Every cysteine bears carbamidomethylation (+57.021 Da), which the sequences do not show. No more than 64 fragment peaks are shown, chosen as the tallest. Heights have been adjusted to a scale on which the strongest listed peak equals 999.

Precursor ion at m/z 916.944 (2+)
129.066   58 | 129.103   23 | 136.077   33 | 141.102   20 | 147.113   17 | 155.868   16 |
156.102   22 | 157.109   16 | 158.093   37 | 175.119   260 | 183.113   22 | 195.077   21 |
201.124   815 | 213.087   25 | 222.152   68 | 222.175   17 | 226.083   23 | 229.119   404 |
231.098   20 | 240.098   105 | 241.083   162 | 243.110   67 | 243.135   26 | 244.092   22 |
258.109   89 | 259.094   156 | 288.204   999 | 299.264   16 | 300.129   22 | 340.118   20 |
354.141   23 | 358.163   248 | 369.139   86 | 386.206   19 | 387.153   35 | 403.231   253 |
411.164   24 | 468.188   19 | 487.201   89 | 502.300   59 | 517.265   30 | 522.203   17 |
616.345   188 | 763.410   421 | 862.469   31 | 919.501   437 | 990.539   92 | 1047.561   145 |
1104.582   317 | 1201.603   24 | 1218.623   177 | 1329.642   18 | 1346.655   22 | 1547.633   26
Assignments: internal GA (129.07), y(1)-H2O (157.11), y(1)-NH3 (158.09), y(1) (175.12), a(2) (201.12), b(2) (229.12), internal EE-CO (231.10), internal EQ-H2O (240.10), internal EE-H2O (241.08), internal QN (243.11), internal IE (243.14), internal EQ (258.11), internal EE (259.09), y(2) (288.20), internal QNG (300.13), b(3) (358.16), internal EEQ-H2O (369.14), y(3)-NH3 (386.21), internal EEQ (387.15), y(3) (403.23), b(4) (487.20), y(4) (502.30), y(5) (616.35), y(6) (763.41), y(8) (919.50), y(9) (990.54), y(10) (1047.56), y(11) (1104.58), y(12)-NH3 (1201.60), y(12) (1218.62)
Candidate peptides:
* DIEEQNGGAGVFNVDLR - 0.99
Modified residues: none
Calculated monoisotopic mass: 1831.8701 Da
Matched intensity: 91%
Bond coverage: 14 of 16
Source protein: Nucleolar GTP-binding protein 1 (SMACR_01700, A0A8S8ZYM8)
Position in protein: 405-421
Species: Sordaria macrospora

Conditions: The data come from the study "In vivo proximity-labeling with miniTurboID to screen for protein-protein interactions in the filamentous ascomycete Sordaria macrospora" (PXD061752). The sample comes from Sordaria macrospora. Proteolysis was carried out with trypsin. The measurements were made on Q Exactive HF. Charge deconvolution was applied to those fragments whose charge was readable.